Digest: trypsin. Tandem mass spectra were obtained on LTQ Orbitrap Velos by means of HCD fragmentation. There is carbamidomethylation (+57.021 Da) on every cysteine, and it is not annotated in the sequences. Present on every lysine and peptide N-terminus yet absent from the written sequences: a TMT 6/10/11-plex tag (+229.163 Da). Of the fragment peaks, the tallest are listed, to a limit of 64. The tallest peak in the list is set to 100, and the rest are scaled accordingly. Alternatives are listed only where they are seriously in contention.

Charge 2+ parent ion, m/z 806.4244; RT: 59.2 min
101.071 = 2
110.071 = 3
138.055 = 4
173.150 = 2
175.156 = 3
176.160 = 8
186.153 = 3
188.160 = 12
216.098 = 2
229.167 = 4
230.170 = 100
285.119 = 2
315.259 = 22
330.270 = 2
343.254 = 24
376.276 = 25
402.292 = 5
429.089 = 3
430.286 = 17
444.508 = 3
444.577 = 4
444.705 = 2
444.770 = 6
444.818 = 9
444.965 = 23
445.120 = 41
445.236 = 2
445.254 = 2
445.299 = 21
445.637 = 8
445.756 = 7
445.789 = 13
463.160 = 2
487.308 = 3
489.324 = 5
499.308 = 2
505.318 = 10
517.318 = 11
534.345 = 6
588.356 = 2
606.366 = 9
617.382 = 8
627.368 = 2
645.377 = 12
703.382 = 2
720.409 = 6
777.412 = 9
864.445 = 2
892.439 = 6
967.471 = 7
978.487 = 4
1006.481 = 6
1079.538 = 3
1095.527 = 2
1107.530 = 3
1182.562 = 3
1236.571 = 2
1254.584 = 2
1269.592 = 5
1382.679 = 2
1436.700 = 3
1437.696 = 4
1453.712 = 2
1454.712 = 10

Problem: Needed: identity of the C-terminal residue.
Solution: K, that is, lysine.

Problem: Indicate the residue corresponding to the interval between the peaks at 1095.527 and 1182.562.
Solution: Observed difference: 87.035. Matching residue: serine (S). Residue mass: 87.032.

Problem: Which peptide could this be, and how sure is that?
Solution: LSSQCSNTEK, probability 99%

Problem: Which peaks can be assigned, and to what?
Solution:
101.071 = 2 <imm(Q)>
110.071 = 3 <unknown>
138.055 = 4 <unknown>
173.150 = 2 <unknown>
175.156 = 3 <unknown>
176.160 = 8 <unknown>
186.153 = 3 <unknown>
188.160 = 12 <unknown>
216.098 = 2 <unknown>
229.167 = 4 <unknown>
230.170 = 100 <whole tag>
285.119 = 2 <unknown>
315.259 = 22 <a1>
330.270 = 2 <unknown>
343.254 = 24 <b1>
376.276 = 25 <y1>
402.292 = 5 <a2>
429.089 = 3 <unknown>
430.286 = 17 <b2>
444.508 = 3 <unknown>
444.577 = 4 <unknown>
444.705 = 2 <unknown>
444.770 = 6 <unknown>
444.818 = 9 <unknown>
444.965 = 23 <unknown>
445.120 = 41 <unknown>
445.236 = 2 <unknown>
445.254 = 2 <unknown>
445.299 = 21 <unknown>
445.637 = 8 <unknown>
445.756 = 7 <unknown>
445.789 = 13 <unknown>
463.160 = 2 <int. SSQC>
487.308 = 3 <y2-18>
489.324 = 5 <a3>
499.308 = 2 <b3-18>
505.318 = 10 <y2>
517.318 = 11 <b3>
534.345 = 6 <unknown>
588.356 = 2 <y3-18>
606.366 = 9 <y3>
617.382 = 8 <a4>
627.368 = 2 <b4-18>
645.377 = 12 <b4>
703.382 = 2 <y4-17>
720.409 = 6 <y4>
777.412 = 9 <unknown>
864.445 = 2 <a6>
892.439 = 6 <b6>
967.471 = 7 <y6>
978.487 = 4 <a7>
1006.481 = 6 <b7>
1079.538 = 3 <a8>
1095.527 = 2 <y7>
1107.530 = 3 <b8>
1182.562 = 3 <y8>
1236.571 = 2 <b9>
1254.584 = 2 <unknown>
1269.592 = 5 <y9>
1382.679 = 2 <unknown>
1436.700 = 3 <unknown>
1437.696 = 4 <unknown>
1453.712 = 2 <unknown>
1454.712 = 10 <unknown>

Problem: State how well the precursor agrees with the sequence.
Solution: The m/z should be 806.4243 in theory, so the error is +0.2 ppm.